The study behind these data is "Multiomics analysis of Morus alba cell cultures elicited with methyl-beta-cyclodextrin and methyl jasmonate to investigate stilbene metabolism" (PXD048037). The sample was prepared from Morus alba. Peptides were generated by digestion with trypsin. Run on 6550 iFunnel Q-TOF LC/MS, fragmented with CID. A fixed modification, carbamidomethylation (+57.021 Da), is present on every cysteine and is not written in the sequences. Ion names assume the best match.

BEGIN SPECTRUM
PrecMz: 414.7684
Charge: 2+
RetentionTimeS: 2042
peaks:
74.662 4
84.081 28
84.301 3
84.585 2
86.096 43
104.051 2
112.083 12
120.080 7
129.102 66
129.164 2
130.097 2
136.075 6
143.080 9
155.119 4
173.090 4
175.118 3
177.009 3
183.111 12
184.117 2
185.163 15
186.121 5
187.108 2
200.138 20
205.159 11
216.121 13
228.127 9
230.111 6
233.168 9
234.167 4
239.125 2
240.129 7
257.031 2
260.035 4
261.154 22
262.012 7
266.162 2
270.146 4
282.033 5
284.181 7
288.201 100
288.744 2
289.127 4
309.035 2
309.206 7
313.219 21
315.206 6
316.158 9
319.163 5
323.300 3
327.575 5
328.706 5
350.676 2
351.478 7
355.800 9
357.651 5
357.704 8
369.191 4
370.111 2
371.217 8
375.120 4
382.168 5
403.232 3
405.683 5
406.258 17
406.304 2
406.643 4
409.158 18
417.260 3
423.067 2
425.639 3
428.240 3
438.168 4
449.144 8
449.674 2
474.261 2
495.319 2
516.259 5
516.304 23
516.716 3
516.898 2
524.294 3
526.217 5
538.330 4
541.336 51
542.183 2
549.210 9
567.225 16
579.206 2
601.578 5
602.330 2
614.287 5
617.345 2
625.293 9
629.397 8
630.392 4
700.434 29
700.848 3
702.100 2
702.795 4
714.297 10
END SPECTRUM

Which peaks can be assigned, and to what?
84.081 is K-NH3 immonium, 86.096 is L/I immonium, 175.118 is y1, 183.111 is b2-NH3, 200.138 is b2, 288.201 is y2, 313.219 is b3, 315.206 is y5^2, 403.232 is y3, 406.258 is precursor-NH3^2, 541.336 is b5, 629.397 is y5, 700.434 is y6

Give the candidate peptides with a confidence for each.
KALIDIR (98%)

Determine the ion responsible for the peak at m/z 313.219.
Identity of m/z 313.219: b3 - the first 3 residues (KAL), charge 1+.

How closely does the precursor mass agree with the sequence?
theoretical_mz=414.7687; error=-0.8 ppm.

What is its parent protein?
Heat shock 70 kDa protein, mitochondrial (L484_014800, W9SKK5, Morus notabilis), residues 568 to 574.

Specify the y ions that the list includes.
y1, y2, y3, y5 and y6.